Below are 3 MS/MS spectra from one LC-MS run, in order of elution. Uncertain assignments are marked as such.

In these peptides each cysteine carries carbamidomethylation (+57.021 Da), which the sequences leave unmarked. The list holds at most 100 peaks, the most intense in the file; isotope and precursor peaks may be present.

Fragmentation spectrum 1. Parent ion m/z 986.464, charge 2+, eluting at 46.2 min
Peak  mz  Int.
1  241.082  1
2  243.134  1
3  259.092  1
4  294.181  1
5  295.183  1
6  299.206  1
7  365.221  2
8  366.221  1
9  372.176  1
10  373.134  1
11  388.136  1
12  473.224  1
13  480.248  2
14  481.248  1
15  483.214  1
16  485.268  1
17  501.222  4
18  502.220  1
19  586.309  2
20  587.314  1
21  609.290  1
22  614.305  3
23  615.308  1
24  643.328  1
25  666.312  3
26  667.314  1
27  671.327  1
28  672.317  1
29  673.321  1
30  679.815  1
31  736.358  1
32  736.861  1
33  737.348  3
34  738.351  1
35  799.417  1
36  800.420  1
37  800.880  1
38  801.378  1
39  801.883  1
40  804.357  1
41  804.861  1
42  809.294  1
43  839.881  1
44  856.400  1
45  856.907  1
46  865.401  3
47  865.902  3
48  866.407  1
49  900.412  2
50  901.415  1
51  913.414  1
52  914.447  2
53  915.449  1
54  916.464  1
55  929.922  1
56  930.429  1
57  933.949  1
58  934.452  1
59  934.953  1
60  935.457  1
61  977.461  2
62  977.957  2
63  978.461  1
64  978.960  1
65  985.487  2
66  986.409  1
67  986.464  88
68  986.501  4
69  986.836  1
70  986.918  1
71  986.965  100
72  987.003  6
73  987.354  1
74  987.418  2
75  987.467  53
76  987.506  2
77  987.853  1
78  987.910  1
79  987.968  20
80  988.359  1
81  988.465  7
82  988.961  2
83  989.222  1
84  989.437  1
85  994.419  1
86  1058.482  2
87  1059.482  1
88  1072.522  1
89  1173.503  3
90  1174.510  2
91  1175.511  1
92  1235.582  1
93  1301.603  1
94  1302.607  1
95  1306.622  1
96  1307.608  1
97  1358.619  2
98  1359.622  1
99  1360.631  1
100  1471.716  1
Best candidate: IEEELGNNATYAGEDAFK isolated at M+1, 0.55; or IEEELGSNATYAGE(me)D(me)AFK, 0.20
Explained peaks, taking the likeliest candidate:
243.134 b2
294.181 y2
295.183 y2 13C
365.221 y3
366.221 y3 13C
372.176 b3
373.134 internal AGED
388.136 internal EEE
473.224 a4
480.248 y4
481.248 y4 13C
483.214 b4-18
501.222 b4
586.309 a5
587.314 a5 13C
609.290 y5
614.305 b5
615.308 b5 13C
643.328 a6
666.312 y6
667.314 y6 13C
671.327 b6
737.348 y7
738.351 y7 13C
900.412 y8
901.415 y8 13C

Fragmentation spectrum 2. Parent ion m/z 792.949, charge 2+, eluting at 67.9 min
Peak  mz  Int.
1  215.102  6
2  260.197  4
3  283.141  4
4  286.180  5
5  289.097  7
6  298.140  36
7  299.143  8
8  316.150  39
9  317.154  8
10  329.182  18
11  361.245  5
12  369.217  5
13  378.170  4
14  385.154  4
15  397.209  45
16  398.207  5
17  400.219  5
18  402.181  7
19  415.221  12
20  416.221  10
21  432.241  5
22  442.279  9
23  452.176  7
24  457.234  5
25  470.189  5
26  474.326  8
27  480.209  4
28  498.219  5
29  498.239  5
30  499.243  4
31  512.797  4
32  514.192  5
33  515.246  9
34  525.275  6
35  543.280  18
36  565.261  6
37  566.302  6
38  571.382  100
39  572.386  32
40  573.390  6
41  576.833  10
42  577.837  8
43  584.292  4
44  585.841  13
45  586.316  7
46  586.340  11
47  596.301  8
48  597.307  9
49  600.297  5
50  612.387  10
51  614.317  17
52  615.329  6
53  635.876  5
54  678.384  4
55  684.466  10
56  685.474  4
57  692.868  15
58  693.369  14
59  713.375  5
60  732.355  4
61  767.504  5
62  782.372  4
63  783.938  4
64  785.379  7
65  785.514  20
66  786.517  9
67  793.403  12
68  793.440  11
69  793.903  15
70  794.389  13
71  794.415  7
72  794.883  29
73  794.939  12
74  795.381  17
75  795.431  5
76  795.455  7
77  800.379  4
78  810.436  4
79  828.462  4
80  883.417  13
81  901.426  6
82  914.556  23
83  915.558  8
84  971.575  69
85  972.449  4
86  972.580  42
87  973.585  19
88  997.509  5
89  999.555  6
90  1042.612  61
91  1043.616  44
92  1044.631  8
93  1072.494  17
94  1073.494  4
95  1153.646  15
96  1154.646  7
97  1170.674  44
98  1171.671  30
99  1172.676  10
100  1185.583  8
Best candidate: no confident match

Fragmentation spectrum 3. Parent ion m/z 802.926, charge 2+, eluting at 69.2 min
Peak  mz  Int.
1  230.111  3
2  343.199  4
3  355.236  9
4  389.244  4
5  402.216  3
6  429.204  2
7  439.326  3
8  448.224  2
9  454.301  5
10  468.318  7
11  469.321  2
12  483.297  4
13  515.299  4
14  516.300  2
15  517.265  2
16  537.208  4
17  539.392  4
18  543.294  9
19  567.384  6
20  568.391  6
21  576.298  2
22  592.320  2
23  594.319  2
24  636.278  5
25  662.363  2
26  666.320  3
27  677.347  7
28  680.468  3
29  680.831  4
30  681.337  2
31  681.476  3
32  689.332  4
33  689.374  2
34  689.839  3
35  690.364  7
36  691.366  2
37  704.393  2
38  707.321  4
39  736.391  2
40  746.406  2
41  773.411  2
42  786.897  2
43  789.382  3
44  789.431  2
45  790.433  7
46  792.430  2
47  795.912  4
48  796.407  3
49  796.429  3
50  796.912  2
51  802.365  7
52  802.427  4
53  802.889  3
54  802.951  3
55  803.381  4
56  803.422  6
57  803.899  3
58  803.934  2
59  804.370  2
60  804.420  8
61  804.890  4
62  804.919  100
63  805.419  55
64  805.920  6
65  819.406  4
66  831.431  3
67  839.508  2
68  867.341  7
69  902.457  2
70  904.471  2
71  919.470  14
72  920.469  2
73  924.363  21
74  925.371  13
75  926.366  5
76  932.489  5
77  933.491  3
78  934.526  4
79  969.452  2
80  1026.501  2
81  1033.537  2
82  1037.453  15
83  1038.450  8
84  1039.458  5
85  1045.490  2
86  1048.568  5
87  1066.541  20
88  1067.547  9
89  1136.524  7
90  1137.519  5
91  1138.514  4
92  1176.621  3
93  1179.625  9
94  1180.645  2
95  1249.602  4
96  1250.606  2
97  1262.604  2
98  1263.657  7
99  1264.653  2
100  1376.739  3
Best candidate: LLQLVLGCAVSCDR isolated at M+1, 0.99
Bonds covered: 9 of 13
Explained peaks:
355.236 b3
454.301 internal LQLV
468.318 b4
469.321 b4 13C
537.208 y4
539.392 a5
567.384 b5
568.391 b5 13C
636.278 y5
680.468 b6
680.831 y12-17^2+
681.337 y12-17^2+ 13C
681.476 b6 13C
689.332 y12^2+
689.839 y12^2+ 13C
707.321 y6
867.341 y7
924.363 y8
925.371 y8 13C
926.366 y8 13C2
1037.453 y9
1038.450 y9 13C
1039.458 y9 13C2
1136.524 y10
1137.519 y10 13C
1138.514 y10 13C2
1249.602 y11
1250.606 y11 13C

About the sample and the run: The sample was taken from Adineta vaga. Conditions of this sample: material: whole animal soluble protein extract. Proteins were subjected to digestion with trypsin. The mass spectrometer was timsTOF Pro.